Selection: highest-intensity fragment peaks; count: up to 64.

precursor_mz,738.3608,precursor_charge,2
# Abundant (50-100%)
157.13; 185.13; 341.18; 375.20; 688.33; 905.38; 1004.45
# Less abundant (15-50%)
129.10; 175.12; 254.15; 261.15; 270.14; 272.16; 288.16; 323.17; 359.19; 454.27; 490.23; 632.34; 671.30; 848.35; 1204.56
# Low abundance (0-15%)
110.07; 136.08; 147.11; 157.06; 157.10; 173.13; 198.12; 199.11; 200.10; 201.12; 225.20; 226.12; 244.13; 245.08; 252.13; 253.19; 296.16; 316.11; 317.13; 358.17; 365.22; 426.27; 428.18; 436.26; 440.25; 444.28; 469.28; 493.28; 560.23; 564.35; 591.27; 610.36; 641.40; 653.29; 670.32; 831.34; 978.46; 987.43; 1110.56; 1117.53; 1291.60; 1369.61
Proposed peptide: ALSSIVGC[Carbamidomethyl]PTN[Deamidated]NNK
Confidence in the match: very strong, 98%
PTMs: carbamidomethylation on C8 and deamidation on N11 | Chemical formula: C60H102N18O23S | Intensity explained: 75% | Cleavages seen: 12 of 13 | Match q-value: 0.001 | Precursor neutral mass: 1474.707 Da
Fragment annotation:
688.33  y6
157.13  a2
185.13  b2
905.38  y8
341.18  b4-H2O
1004.45  y9
375.20  y3
490.23  y4
270.14  internal LSS-H2O
261.15  y2
1204.56  y11
671.30  y6-NH3
272.16  b3
254.15  b3-H2O
359.19  b4
288.16  internal LSS
129.10  y1-H2O
454.27  b5-H2O
848.35  y7
670.32  y6-H2O
428.18  internal PTN[Deamidated]N
201.12  internal LS
1291.60  y12
147.11  y1
831.34  y7-NH3
173.13  internal LS-CO
610.36  b7-H2O
1117.53  y10
358.17  y3-NH3
591.27  y5
317.13  internal VGC[Carbamidomethyl]
157.10  internal VG
199.11  internal PT
987.43  y9-NH3
244.13  y2-NH3

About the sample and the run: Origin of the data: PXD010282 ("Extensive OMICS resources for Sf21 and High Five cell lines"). The study's record names Spodoptera frugiperda and Trichoplusia ni. The sample: strain: Sf21; material: cells; extract: tryptic peptides, high pH reversed-phase prefractionated; method: MaxQuant Andromeda peak list, HCD FTMS. Enzyme: trypsin. Fragment m/z values are singly charged equivalents where a charge could be assigned, and as recorded otherwise.